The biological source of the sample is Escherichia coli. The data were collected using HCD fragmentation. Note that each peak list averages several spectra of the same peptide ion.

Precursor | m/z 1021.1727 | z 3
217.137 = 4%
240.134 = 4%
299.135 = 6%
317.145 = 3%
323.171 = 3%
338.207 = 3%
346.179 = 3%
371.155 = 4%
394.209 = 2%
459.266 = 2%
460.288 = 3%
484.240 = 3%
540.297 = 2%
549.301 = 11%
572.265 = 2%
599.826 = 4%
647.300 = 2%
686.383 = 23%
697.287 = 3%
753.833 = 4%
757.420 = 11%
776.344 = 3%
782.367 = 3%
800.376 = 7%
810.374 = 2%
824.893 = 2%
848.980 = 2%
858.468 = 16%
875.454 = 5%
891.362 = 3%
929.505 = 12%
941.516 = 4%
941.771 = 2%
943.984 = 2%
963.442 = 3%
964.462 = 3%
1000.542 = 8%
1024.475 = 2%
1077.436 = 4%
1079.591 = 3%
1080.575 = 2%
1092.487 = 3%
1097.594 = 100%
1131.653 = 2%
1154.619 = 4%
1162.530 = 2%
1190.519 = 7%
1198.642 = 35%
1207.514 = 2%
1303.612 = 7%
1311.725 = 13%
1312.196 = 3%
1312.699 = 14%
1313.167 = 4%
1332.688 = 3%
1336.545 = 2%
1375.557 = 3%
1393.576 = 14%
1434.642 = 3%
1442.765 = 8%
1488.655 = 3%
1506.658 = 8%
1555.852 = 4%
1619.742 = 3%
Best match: STQPASDIYEDEGILMITPAATAPELTAR
How sure: 99%
Other contenders: -
Molecular formula: C132H213N33O48S | Matched intensity: 77% | Bonds covered: 19 of 28 | Source protein: Leu/Ile/Val-binding protein (livJ, P0AD96) | Organism: Escherichia coli | Stretches of unproven order: S1-Q3, P4-S6, D7-I8, P24-E25, L26-R29
Assignments: 460.288 y(4) | 686.383 y(6) | 757.420 y(7) | 858.468 y(8) | 929.505 y(9) | 1000.542 y(10) | 1097.594 y(11) | 549.301 y(11)^2 | 1198.642 y(12) | 599.826 y(12)^2 | 1311.725 y(13) | 1442.765 y(14) | 1555.852 y(15) | 317.145 b(3) | 572.265 b(6) | 800.376 b(8) | 963.442 b(9) | 1092.487 b(10) | 1207.514 b(11) | 1336.545 b(12) | 1393.576 b(13) | 1506.658 b(14) | 1619.742 b(15) | 1079.591 y(11)-H2O | 1080.575 y(11)-NH3 | 540.297 y(11)-H2O^2 | 299.135 b(3)-H2O | 782.367 b(8)-H2O | 1375.557 b(13)-H2O | 1488.655 b(14)-H2O | 240.134 PAA internal | 346.179 MIT internal | 371.155 PASD internal | 459.266 LMIT internal | 484.240 PASDI internal | 647.300 PASDIY internal